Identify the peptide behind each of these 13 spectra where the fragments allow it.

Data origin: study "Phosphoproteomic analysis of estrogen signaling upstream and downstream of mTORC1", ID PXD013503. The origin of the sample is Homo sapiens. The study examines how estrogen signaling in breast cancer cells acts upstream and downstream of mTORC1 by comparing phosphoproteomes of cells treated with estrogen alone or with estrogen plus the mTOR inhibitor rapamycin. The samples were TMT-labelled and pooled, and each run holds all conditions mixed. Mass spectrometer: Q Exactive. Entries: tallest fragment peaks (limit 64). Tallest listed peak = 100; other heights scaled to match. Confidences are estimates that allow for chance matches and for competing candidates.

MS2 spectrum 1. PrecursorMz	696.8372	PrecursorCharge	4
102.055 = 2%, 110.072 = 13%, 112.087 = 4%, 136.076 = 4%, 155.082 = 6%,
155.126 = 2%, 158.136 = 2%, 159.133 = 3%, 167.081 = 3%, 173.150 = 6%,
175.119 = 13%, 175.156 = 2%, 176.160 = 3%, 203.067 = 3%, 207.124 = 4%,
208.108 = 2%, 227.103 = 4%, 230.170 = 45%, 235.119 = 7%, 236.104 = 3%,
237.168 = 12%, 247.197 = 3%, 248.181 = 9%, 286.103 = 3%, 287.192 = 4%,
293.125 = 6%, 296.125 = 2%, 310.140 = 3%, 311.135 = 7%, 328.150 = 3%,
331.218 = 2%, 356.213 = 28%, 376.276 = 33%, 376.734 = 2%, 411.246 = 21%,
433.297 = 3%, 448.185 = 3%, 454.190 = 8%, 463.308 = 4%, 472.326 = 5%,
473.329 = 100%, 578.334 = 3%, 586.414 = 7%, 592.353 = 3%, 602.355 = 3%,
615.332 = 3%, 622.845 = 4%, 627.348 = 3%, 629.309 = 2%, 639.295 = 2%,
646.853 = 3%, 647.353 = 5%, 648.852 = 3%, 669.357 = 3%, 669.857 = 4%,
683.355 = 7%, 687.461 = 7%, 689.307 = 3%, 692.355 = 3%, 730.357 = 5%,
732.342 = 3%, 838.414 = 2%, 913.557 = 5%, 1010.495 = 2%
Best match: unknown

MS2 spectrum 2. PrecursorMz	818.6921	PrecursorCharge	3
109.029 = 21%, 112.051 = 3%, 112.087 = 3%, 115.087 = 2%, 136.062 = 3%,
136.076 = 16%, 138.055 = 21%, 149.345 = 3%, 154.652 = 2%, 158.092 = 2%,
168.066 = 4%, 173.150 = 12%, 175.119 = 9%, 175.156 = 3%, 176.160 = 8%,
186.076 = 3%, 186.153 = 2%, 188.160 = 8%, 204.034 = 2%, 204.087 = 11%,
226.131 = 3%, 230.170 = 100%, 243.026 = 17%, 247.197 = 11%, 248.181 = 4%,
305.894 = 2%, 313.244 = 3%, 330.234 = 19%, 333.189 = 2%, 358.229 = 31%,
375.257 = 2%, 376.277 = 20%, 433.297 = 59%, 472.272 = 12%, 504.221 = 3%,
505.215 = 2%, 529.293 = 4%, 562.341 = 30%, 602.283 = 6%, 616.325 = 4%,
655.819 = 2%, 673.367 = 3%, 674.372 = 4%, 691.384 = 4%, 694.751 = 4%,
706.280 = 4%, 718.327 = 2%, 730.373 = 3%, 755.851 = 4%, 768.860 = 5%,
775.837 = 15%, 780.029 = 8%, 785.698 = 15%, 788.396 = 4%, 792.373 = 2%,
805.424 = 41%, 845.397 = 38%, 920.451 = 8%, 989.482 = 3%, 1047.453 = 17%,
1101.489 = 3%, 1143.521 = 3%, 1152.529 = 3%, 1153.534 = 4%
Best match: no peptide assigned

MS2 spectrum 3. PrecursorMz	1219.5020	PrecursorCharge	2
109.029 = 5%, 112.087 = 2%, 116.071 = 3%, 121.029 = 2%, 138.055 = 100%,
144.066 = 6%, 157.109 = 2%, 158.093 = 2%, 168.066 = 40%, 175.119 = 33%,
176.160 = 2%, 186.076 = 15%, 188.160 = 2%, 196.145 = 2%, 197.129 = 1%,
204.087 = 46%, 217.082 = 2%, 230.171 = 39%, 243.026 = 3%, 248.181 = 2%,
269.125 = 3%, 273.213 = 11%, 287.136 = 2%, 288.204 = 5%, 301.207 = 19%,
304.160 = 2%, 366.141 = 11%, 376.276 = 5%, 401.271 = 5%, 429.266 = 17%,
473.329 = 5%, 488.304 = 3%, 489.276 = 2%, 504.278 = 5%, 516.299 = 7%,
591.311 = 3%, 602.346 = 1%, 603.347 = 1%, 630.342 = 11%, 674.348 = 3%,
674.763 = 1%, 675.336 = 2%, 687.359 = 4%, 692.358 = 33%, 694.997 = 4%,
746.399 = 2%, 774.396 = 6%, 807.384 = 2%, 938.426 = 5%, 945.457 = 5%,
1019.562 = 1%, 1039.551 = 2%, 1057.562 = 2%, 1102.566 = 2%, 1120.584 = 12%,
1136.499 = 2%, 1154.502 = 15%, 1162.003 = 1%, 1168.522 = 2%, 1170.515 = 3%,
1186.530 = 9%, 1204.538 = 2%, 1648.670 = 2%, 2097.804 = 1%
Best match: (tmt)-AQSNGSGNGS(ph)DSEMDTSSLER (very likely, 90%) or (tmt)-AQSNGSGNGSDS(ph)EMDTSSLER (long shot, 10%)
Cleavages seen: 15 of 20 | Source protein: Rho GTPase-activating protein 35 (ARHGAP35, Q9NRY4) | Order taken from the database: G7-N8, G9-D11, S12-E13, S18-L19
Peak identities (top candidate):
112.087  immonium R-NH3
157.109  y1-H2O
158.093  y1-NH3
175.119  y1
230.171  whole tag
273.213  a1
287.136  y2-NH3
301.207  b1
304.160  y2
401.271  a2
429.266  b2
488.304  a3
504.278  y4
516.299  b3
591.311  y5
602.346  a4
630.342  b4
674.348  y6-H2O
675.336  y6-NH3
687.359  b5
692.358  y6
746.399  a6
774.396  b6
807.384  y7
938.426  y8
945.457  b8
1136.499  y10-H2O
1154.502  y10
1170.515  prec-H3PO4^2+
1186.530  b11-H3PO4
1648.670  b15-H3PO4

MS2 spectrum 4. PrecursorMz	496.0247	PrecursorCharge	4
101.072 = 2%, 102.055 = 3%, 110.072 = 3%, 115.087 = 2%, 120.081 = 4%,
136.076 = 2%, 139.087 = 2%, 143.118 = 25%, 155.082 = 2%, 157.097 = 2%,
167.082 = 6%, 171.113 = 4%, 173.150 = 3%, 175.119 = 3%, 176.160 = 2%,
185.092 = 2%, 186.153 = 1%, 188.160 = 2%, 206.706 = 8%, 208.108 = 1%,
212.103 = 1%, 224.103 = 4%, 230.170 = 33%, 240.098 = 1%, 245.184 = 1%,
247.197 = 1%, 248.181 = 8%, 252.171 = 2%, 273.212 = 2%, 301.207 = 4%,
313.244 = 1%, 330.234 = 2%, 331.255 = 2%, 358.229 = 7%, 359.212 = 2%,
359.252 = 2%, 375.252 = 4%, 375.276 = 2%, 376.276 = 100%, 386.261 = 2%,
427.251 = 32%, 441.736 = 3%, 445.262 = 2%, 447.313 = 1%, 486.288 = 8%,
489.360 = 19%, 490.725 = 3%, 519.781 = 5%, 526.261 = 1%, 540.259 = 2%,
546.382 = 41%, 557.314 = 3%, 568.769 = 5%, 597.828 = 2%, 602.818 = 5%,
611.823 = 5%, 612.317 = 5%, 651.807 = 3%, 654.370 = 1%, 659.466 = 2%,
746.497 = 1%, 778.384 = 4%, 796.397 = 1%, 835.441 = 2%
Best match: no reliable match

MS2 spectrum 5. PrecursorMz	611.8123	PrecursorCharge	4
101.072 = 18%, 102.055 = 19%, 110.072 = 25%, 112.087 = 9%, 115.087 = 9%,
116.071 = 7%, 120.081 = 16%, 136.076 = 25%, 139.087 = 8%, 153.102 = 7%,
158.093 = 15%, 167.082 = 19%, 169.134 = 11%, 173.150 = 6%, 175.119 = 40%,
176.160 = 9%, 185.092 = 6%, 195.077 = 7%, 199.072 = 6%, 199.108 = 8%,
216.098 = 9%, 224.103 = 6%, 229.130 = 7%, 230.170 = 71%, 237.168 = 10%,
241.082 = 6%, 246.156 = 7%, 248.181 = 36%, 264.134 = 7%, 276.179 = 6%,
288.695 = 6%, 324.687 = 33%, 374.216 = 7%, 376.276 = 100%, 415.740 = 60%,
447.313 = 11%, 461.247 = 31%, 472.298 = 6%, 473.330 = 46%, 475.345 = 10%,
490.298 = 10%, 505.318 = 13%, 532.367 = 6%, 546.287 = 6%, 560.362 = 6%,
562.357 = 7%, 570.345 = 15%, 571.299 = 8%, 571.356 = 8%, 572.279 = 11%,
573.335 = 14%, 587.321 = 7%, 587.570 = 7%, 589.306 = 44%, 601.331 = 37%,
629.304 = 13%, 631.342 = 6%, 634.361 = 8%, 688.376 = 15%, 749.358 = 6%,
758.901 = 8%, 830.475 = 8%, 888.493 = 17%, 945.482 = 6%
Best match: (tmt)-FRDLS(ph)PPRYDSLVQSQAR (near certain, 99%)
Cleavages seen: 9 of 17 | Source protein: CDK5 regulatory subunit-associated protein 2 (CDK5RAP2, Q96SN8) | Order taken from the database: F1-D3, L4-S5, P6-D10, S11-L12
Peak identities:
101.072  immonium Q
112.087  immonium R-NH3
120.081  immonium F
136.076  immonium Y
158.093  y1-NH3
175.119  y1
229.130  y2-NH3
230.170  whole tag
246.156  y2
324.687  b3^2+
374.216  y3
415.740  b5-H3PO4^2+
461.247  y4
571.299  y5-H2O
572.279  y5-NH3
587.321  prec-H3PO4^4+
587.570  prec-H3PO4^4+ isotope
589.306  y5
629.304  int PPRYD
631.342  b3-NH3
688.376  y6
758.901  y13^2+
830.475  b5-H3PO4
888.493  y8

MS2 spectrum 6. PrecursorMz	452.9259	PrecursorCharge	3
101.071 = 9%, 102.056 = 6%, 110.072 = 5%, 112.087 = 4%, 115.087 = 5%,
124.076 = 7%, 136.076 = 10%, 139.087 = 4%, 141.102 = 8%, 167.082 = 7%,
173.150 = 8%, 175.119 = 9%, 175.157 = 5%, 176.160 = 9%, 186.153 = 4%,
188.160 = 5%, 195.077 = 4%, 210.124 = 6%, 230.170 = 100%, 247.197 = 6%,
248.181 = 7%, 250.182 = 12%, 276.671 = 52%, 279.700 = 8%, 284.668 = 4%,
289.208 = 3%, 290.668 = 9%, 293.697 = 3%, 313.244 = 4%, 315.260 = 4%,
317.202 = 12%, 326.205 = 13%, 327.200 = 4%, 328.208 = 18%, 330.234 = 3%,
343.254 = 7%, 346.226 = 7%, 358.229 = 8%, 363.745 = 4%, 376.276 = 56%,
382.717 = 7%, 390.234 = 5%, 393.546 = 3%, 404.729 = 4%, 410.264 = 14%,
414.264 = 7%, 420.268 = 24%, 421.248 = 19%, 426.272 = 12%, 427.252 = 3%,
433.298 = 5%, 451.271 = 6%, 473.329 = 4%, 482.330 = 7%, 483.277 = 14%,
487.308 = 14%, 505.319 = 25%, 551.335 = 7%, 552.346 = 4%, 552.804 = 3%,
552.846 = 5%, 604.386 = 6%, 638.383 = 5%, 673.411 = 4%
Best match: (tmt)-IRSS(ph)VEK(tmt) (very likely, 85%) or (tmt)-IRS(ph)SVEK(tmt) (long shot, 10%)
Cleavages seen: 6 of 6 | Source protein: Peptidyl-prolyl cis-trans isomerase G (PPIG, Q13427) | Order taken from the database: none
Peak identities (top candidate):
102.056  immonium E
112.087  immonium R-NH3
230.170  whole tag
250.182  b2^2+
293.697  b3^2+
315.260  a1
328.208  b4-H3PO4^2+
343.254  b1
376.276  y1
420.268  prec-H3PO4^3+
482.330  b2-NH3
487.308  y2-H2O
505.319  y2
604.386  y3
673.411  y4-H3PO4

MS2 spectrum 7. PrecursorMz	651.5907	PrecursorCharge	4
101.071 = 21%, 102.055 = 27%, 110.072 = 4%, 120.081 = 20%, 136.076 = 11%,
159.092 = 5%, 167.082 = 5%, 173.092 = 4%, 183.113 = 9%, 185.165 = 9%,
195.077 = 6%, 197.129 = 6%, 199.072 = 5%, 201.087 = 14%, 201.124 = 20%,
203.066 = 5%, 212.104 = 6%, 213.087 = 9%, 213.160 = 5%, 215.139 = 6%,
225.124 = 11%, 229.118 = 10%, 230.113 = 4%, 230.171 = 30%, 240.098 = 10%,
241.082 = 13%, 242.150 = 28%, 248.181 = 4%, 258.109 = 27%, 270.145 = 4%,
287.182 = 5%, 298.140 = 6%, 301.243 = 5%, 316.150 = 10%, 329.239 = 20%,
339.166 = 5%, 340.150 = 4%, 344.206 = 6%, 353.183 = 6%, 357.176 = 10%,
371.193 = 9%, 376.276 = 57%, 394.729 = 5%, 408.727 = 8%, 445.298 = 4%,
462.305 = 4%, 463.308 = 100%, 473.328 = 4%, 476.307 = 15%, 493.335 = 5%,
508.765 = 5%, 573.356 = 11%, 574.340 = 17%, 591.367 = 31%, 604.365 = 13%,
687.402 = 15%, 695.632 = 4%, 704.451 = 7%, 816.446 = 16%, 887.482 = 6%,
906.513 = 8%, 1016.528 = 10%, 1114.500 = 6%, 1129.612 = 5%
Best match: (tmt)-VFQT(ph)EAELQEVISDLQSK(tmt) with an M+1 precursor (near certain, 99%)
Cleavages seen: 9 of 17 | Source protein: DNA repair protein RAD50 (RAD50, Q92878) | Order taken from the database: T4-E7, L8-I12, S13-D14
Peak identities:
101.071  immonium Q
102.055  immonium E
120.081  immonium F
173.092  int EA-CO
183.113  int IS-H2O
185.165  int VI-CO
201.087  int EA
201.124  int IS
203.066  int SD
213.160  int VI
229.118  int EV
230.113  int QE-CO
230.171  whole tag
240.098  int QE-H2O
242.150  int LQ
258.109  int QE
287.182  y3-H2O^2+
298.140  int ISD-H2O
301.243  a1
316.150  int ISD
329.239  b1
339.166  int QEV-H2O
353.183  int ELQ-H2O
357.176  int QEV
371.193  int ELQ
376.276  y1
445.298  y2-H2O
463.308  y2
476.307  b2
573.356  y3-H2O
574.340  y3-NH3
591.367  y3
604.365  b3
687.402  b4-H3PO4
704.451  y4
816.446  b5-H3PO4
887.482  b6-H3PO4
906.513  y6
1016.528  b7-H3PO4
1114.500  b7
1129.612  b8-H3PO4

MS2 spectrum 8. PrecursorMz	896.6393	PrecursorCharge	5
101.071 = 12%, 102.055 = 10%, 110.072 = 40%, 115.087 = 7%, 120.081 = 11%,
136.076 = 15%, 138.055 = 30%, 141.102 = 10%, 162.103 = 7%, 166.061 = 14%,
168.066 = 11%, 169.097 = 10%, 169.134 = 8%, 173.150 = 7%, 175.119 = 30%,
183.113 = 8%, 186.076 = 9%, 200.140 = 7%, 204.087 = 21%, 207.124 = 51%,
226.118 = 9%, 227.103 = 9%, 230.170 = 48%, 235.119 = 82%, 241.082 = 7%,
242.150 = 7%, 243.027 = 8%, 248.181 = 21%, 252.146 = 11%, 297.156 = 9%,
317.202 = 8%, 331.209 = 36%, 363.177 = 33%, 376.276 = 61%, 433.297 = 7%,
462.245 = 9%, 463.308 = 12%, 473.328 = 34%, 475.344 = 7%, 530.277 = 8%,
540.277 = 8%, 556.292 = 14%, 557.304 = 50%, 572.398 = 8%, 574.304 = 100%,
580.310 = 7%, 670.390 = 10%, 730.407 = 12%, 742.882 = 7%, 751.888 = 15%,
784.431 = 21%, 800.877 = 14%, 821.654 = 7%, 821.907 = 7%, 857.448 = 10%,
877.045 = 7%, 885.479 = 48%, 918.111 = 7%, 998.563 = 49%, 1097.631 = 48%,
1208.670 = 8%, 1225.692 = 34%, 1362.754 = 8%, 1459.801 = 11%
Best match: not identified

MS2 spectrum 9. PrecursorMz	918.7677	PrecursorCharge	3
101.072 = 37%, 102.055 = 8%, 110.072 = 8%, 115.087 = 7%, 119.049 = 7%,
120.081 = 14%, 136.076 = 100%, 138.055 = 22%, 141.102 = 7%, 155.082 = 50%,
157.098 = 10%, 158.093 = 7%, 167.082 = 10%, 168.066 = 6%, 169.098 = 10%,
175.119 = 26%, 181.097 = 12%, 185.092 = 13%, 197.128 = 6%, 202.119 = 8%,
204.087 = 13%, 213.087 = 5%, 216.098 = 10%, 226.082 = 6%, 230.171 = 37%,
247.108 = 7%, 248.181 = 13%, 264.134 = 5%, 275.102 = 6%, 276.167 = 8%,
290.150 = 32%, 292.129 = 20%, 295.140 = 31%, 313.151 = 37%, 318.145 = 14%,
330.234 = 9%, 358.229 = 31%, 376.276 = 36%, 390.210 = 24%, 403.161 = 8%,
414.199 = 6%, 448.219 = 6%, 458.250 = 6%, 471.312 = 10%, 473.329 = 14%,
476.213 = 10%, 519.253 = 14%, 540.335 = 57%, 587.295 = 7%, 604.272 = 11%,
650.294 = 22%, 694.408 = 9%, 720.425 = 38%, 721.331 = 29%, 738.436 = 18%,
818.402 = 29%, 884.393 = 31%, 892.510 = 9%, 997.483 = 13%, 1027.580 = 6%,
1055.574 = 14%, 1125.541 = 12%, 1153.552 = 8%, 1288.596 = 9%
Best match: unknown

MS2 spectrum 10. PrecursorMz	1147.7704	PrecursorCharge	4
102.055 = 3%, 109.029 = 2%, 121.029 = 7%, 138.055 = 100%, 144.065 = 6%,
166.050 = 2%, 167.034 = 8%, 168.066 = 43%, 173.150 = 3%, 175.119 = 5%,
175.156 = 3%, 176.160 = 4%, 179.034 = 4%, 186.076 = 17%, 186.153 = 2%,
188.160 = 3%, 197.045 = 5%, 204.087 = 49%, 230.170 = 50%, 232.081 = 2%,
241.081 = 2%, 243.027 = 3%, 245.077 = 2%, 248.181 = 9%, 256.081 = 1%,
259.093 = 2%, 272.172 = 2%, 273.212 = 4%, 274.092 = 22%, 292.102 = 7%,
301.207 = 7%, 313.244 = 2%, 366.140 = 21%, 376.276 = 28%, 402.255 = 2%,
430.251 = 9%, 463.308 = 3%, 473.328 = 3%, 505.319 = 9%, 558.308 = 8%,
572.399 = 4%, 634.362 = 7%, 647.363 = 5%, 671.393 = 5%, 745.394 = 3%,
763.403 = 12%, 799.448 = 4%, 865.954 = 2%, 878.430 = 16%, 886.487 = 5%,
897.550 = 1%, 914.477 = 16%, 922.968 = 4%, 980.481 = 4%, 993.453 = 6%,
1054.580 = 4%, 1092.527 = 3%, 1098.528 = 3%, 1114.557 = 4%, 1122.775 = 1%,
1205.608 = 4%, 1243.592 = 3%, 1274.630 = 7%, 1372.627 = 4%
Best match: (tmt)-AEQLQDAEEEK(tmt)DDS(ph)NEEENK(tmt)DS(ph)LVDDEEEK(tmt) with an M+2 precursor (very likely, 95%)
Cleavages seen: 18 of 29 | Source protein: Thioredoxin-related transmembrane protein 4 (TMX4, Q9H1E5) | Order taken from the database: A7-E8, E10-D12, S14-S22
Peak identities:
102.055  immonium E
230.170  whole tag
273.212  a1
301.207  b1
376.276  y1
402.255  a2
430.251  b2
505.319  y2
558.308  b3
634.362  y3
671.393  b4
745.394  y4-H2O
763.403  y4
799.448  b5
878.430  y5
886.487  a6
914.477  b6
922.968  b12^2+
980.481  b13^2+
993.453  y6
1092.527  y7
1114.557  b8
1122.775  prec-H3PO4^4+
1205.608  y8
1243.592  b9
1274.630  y9-H3PO4

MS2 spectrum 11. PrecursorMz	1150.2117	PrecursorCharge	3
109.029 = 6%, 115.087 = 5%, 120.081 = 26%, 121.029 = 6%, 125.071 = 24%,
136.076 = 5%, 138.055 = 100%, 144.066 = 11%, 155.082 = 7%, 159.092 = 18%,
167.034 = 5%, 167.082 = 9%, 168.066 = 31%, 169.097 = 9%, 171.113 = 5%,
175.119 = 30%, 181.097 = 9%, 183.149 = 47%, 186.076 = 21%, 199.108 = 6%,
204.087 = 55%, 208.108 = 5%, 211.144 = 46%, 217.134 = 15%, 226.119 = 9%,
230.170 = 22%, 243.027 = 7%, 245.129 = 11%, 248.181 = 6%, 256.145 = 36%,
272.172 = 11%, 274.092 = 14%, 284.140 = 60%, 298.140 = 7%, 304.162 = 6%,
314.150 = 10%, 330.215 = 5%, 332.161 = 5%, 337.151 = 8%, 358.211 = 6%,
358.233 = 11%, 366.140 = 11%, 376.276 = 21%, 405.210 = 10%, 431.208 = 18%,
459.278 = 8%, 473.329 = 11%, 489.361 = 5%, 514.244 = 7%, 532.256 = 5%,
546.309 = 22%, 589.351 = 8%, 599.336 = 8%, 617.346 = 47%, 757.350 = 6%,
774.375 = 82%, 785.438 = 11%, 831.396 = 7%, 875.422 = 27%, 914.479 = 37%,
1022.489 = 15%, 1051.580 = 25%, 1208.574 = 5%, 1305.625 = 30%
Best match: unassigned

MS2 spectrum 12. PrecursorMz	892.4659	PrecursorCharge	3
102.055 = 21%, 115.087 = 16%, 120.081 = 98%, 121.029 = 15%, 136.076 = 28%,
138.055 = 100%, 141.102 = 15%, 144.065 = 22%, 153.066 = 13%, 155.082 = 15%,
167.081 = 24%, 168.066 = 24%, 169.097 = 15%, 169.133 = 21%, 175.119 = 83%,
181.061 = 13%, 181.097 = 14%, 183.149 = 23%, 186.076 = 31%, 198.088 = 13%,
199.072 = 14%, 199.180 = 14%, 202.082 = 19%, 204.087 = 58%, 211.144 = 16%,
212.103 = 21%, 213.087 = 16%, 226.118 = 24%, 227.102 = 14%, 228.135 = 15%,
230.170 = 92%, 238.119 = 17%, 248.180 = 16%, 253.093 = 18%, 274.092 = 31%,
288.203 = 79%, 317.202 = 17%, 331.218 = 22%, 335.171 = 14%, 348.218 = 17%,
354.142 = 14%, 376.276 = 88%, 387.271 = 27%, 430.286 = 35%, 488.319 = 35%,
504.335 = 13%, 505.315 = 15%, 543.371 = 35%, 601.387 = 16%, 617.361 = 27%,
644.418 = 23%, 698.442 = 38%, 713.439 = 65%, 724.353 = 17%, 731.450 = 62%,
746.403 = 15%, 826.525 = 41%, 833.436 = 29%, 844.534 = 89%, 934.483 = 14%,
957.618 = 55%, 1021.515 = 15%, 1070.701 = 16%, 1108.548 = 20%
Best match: unknown

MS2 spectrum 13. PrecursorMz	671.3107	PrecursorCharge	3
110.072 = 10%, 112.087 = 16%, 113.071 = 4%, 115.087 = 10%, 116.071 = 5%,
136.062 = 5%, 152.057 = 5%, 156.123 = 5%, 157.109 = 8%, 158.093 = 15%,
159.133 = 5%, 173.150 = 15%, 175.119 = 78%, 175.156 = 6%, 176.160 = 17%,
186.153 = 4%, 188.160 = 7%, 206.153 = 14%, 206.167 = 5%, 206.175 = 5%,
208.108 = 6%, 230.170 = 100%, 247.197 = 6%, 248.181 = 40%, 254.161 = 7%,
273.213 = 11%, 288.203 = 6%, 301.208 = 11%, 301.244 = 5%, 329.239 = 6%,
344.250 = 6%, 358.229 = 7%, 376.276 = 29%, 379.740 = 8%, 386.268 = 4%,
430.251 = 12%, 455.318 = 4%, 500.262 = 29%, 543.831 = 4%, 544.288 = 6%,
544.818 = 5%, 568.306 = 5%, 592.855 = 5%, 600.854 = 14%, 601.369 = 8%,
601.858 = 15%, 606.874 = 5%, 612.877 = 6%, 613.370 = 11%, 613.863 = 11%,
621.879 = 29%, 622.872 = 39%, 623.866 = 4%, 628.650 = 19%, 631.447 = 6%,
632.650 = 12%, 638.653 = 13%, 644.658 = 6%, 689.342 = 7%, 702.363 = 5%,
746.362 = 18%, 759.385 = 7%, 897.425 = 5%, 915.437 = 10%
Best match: (tmt)-AENGTGSS(ph)PRGPGC(cam)SLR (likely, 80%) or (tmt)-AENGTGS(ph)SPRGPGC(cam)SLR (long shot, 15%)
Source protein: Exosome complex component RRP46 (EXOSC5, Q9NQT4)
Peak identities (top candidate):
112.087  immonium R-NH3
157.109  y1-H2O
158.093  y1-NH3
175.119  y1
230.170  whole tag
273.213  a1
288.203  y2
301.208  b1
430.251  b2
500.262  y9^2+
544.288  b3
638.653  prec-H3PO4^3+
689.342  y6
702.363  b5
746.362  y7
759.385  b6
915.437  b8-H3PO4